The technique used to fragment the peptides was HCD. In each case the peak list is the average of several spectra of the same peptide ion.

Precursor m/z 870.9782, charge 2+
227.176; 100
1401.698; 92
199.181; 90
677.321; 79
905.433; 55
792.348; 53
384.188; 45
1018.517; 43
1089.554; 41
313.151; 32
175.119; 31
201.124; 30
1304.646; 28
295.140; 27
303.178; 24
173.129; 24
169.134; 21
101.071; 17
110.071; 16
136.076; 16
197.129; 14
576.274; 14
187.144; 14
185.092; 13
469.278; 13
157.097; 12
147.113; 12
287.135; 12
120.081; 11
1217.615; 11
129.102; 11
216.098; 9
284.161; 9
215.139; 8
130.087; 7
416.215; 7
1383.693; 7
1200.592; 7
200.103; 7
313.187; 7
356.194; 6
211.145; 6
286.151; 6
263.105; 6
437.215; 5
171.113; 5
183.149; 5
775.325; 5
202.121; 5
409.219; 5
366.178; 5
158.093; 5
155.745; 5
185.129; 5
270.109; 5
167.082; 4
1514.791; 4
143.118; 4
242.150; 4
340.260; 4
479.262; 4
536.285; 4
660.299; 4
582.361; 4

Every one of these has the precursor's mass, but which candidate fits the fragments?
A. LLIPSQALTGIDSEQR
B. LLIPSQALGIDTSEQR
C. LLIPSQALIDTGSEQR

The answer is C.

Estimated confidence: 0.99
Peak labels:
- immonium Q, 101.07
- internal PS-CO, 157.10
- y_1-NH3, 158.09
- internal PS-H2O, 167.08
- y_1, 175.12
- internal IP-CO, 183.15
- internal PS, 185.09
- internal AL, 185.13
- a_2, 199.18
- internal QA, 200.10
- internal IP, 211.15
- internal SQ, 216.10
- b_2, 227.18
- y_2-NH3, 286.15
- internal SQA, 287.14
- internal PSQ-H2O, 295.14
- y_2, 303.18
- internal PSQ, 313.15
- internal QAL, 313.19
- b_3, 340.26
- internal PSQA, 384.19
- y_5, 576.27
- y_6-NH3, 660.30
- y_6, 677.32
- y_7-NH3, 775.33
- y_7, 792.35
- y_8, 905.43
- y_9, 1018.52
- y_10, 1089.55
- y_11-NH3, 1200.59
- y_11, 1217.62
- y_12, 1304.65
- y_13-H2O, 1383.69
- y_13, 1401.70
- y_14, 1514.79